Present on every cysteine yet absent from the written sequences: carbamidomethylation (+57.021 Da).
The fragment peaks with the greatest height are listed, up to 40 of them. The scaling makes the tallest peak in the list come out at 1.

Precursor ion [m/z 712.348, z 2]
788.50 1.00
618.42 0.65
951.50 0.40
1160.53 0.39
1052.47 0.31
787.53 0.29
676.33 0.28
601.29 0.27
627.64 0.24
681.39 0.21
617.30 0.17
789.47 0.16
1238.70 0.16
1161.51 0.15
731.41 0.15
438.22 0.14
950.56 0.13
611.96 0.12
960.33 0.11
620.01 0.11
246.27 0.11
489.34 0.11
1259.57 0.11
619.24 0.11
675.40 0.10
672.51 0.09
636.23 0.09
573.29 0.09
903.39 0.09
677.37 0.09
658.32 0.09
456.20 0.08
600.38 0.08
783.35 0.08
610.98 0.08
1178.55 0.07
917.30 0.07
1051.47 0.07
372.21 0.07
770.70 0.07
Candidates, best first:
1. QGWTYGIQ(deam)QDVK - 80%
2. QGWTYGIQQ(deam)DVK - 15%
The peaks do not settle the modification site.
Protein's organism: Mus musculus
Assignments (first sequence): 246.27 -> y2, 372.21 -> b3, 456.20 -> b4-17, 489.34 -> y4, 600.38 -> y5-18, 601.29 -> y5-17, 610.98 -> y10-18^2, 618.42 -> y5, 620.01 -> y10^2, 636.23 -> b5, 675.40 -> b6-18, 676.33 -> b6-17, 677.37 -> b6-17 M+1, 731.41 -> y6, 788.50 -> y7, 951.50 -> y8, 1052.47 -> y9, 1160.53 -> b10-18, 1178.55 -> b10, 1238.70 -> y10, 1259.57 -> b11-18

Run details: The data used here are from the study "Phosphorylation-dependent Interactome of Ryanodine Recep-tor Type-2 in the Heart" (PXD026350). Source species: Mus musculus. The sample: material: heart ventricle lysate; treatment: anti-RyR2 antibody. Enzyme used for proteolysis: trypsin. Acquired on LTQ Orbitrap Discovery with CID. MS2 resolution: low (0.5 m/z tolerance).